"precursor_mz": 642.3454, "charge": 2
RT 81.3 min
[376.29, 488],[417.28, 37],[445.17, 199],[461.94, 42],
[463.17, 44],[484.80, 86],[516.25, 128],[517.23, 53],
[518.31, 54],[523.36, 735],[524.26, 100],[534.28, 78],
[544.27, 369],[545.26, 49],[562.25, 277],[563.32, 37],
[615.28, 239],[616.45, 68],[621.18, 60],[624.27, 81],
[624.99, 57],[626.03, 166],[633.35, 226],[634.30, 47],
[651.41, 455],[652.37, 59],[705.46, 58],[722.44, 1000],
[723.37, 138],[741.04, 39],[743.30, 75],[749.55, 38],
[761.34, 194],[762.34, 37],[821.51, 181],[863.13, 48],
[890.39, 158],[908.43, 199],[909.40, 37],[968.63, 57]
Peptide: EGEFVAQFK(+229.16) (confidence 99%)
Molecular formula: C57[13C]4H91N12[15N]O17
Precursor mass error: +0.2 ppm
From protein: Proliferation-associated protein 2G4 (PA2G4, Q9UQ80)
Species: Homo sapiens
Explained peaks:
[376.29, 488] = y1,[417.28, 37] = unassigned,[445.17, 199] = b4-H2O,[461.94, 42] = unassigned,
[463.17, 44] = b4,[484.80, 86] = y6²⁺,[516.25, 128] = unassigned,[517.23, 53] = unassigned,
[518.31, 54] = unassigned,[523.36, 735] = y2,[524.26, 100] = unassigned,[534.28, 78] = unassigned,
[544.27, 369] = unassigned,[545.26, 49] = unassigned,[562.25, 277] = b5,[563.32, 37] = unassigned,
[615.28, 239] = b6-H2O,[616.45, 68] = unassigned,[621.18, 60] = unassigned,[624.27, 81] = unassigned,
[624.99, 57] = unassigned,[626.03, 166] = unassigned,[633.35, 226] = precursor-H2O²⁺,[634.30, 47] = unassigned,
[651.41, 455] = y3,[652.37, 59] = unassigned,[705.46, 58] = unassigned,[722.44, 1000] = y4,
[723.37, 138] = unassigned,[741.04, 39] = unassigned,[743.30, 75] = unassigned,[749.55, 38] = unassigned,
[761.34, 194] = b7,[762.34, 37] = b7 M+1,[821.51, 181] = y5,[863.13, 48] = unassigned,
[890.39, 158] = b8-H2O,[908.43, 199] = b8,[909.40, 37] = unassigned,[968.63, 57] = unassigned

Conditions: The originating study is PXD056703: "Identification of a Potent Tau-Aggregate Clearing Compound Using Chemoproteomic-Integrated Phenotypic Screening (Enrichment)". Sample organism: Homo sapiens. Sample conditions: strain: SH-SY5Y; material: cell lysate; extract: streptavidin enrichment of probe-labelled proteins. Digestion enzyme: trypsin. Instrument: Orbitrap Fusion Lumos; fragmentation: CID.